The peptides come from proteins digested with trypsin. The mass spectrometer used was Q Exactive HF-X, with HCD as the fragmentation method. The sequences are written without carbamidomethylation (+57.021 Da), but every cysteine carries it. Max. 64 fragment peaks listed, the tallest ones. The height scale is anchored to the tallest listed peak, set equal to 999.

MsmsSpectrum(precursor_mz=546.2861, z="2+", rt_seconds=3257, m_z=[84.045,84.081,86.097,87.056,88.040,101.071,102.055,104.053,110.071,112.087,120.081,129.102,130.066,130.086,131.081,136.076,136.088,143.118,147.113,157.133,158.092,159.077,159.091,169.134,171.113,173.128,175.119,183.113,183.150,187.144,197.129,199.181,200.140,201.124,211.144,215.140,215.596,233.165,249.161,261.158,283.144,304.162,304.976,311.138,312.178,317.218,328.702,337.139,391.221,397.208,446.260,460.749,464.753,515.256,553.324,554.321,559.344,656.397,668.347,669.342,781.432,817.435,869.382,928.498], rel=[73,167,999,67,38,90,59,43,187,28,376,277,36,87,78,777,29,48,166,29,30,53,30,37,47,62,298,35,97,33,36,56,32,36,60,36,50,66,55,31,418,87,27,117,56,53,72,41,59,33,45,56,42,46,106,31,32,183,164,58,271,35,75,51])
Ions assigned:
mz,ion
175.119,y1 +R
312.178,y2 +H
553.324,y4 +QL
668.347,y5 +D
781.432,y6 +L
391.221,y6²⁺
928.498,y7 +F
464.753,y7²⁺
311.138,b2 +YF
158.092,y1-NH3
283.144,a2
233.165,int(FL-CO)
261.158,int(FL)
84.045,immonium Q-NH3
86.097,immonium L/I
88.040,immonium D
101.071,immonium Q
110.071,immonium H
112.087,immonium R-NH3
120.081,immonium F
136.076,immonium Y
Potential peptides:
- YFLDQLHR [almost certain]
Mods: none; Chemical formula: C51H74N14O13; Theoretical neutral mass: 1090.5560 Da; Precursor error: +1.5 ppm; Explained intensity: 61%; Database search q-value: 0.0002; Observed mass: 1090.558 Da; Residues the ladder does not order: Q5-L6